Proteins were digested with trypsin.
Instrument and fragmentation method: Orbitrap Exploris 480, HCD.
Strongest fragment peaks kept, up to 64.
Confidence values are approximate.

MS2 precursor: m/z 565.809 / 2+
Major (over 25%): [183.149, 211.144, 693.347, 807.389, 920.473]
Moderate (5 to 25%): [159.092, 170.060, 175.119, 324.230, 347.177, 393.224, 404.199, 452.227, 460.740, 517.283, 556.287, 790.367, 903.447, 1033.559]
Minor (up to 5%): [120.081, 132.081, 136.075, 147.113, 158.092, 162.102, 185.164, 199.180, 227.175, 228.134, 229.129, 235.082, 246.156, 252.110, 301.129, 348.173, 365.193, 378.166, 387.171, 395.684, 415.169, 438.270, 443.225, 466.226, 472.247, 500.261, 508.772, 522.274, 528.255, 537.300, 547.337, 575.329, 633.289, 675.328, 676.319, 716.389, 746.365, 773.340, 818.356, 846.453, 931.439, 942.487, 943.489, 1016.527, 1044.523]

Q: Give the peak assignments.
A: 120.081 [immonium F], 136.075 [immonium Y], 158.092 [y1-NH3], 175.119 [y1], 183.149 [a2], 199.180 [internal-IL-CO], 211.144 [b2], 227.175 [internal-IL], 228.134 [internal-LN], 229.129 [y2-NH3], 246.156 [y2], 252.110 [internal-NH], 301.129 [internal-HY], 324.230 [b3], 347.177 [y5++], 365.193 [internal-LNH], 393.224 [y3], 395.684 [y6-NH3++], 404.199 [y6++], 415.169 [internal-NHY], 438.270 [b4], 452.227 [y7-NH3++], 460.740 [y7++], 508.772 [y8-NH3++], 517.283 [y8++], 528.255 [internal-LNHY], 547.337 [a5], 556.287 [y4], 575.329 [b5], 676.319 [y5-NH3], 693.347 [y5], 790.367 [y6-NH3], 807.389 [y6], 903.447 [y7-NH3], 920.473 [y7], 1016.527 [y8-NH3], 1033.559 [y8]

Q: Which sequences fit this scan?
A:
  PILNHYFAR (confidence 0.99)

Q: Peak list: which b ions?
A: b2, b3, b4 and b5.